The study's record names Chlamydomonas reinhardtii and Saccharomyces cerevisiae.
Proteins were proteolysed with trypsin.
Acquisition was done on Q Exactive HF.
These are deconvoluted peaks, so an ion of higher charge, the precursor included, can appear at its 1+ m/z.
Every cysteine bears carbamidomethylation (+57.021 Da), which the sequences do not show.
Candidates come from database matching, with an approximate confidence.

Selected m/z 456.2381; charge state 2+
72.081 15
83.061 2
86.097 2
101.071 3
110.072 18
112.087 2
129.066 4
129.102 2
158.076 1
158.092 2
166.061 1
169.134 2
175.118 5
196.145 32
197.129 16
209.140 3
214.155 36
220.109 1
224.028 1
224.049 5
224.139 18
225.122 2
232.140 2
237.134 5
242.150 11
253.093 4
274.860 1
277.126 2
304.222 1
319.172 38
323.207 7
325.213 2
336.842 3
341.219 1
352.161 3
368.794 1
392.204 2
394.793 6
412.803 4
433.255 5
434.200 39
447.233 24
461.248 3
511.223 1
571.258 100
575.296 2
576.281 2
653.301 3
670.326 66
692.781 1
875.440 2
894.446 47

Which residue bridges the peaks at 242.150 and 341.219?
The step is 99.069; valine (V) has residue mass 99.068 and matches it.

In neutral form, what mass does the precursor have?
910.462 Da, the result of (m/z minus 1.00728) times 2.

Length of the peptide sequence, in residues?
Number of residues: 8.

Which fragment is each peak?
{"175.118": "y1 +R", "232.140": "y2 +G", "319.172": "y3 +S", "434.200": "y4 +D", "571.258": "y5 +H", "670.326": "y6 +V", "392.204": "y7^2 +I", "242.150": "b2 +QI", "341.219": "b3 +V", "158.092": "y1-17", "277.126": "y5-18^2", "653.301": "y6-17", "224.139": "b2-18", "225.122": "b2-17", "323.207": "b3-18", "461.248": "b4-17", "575.296": "b5-18", "576.281": "b5-17", "101.071": "a1", "214.155": "a2", "447.233": "prec-18^2", "209.140": "internal VH-28", "237.134": "internal VH", "253.093": "internal HD", "352.161": "internal VHD", "72.081": "immonium V", "86.097": "immonium L/I", "110.072": "immonium H", "112.087": "immonium R-17"}

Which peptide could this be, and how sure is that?
QIVHDSGR [0.99]